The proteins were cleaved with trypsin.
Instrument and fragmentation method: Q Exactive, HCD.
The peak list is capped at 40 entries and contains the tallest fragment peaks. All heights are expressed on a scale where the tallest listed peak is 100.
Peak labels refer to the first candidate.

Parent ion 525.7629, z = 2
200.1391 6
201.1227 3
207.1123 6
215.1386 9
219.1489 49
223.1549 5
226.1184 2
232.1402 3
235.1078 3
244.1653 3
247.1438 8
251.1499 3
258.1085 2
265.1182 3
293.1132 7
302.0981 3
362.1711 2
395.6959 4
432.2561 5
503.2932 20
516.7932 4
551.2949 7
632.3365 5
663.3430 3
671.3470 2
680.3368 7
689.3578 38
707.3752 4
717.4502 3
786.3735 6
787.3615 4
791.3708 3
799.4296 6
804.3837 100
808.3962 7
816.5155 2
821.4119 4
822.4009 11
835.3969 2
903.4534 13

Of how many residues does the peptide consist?
The peptide has 10 residues.

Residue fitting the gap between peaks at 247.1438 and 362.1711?
A difference of 115.0273 is observed; it matches aspartate (D), residue mass 115.0269.

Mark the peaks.
| m/z | ion |
|---|---|
| 232.14 | y2 +GR |
| 432.26 | y4 +SI |
| 503.29 | y5 +A |
| 632.34 | y6 +E |
| 689.36 | y7 +G |
| 804.38 | y8 +D |
| 903.45 | y9 +V |
| 247.14 | b2 +FV |
| 362.17 | b3 +D |
| 671.35 | y7-H2O |
| 786.37 | y8-H2O |
| 787.36 | y8-NH3 |
| 219.15 | a2 |
| 201.12 | internal SI |
| 258.11 | internal GEA |
| 302.10 | internal DGE |

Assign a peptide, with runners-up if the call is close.
FVDGEASIGR (99%)

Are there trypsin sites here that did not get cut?
Zero.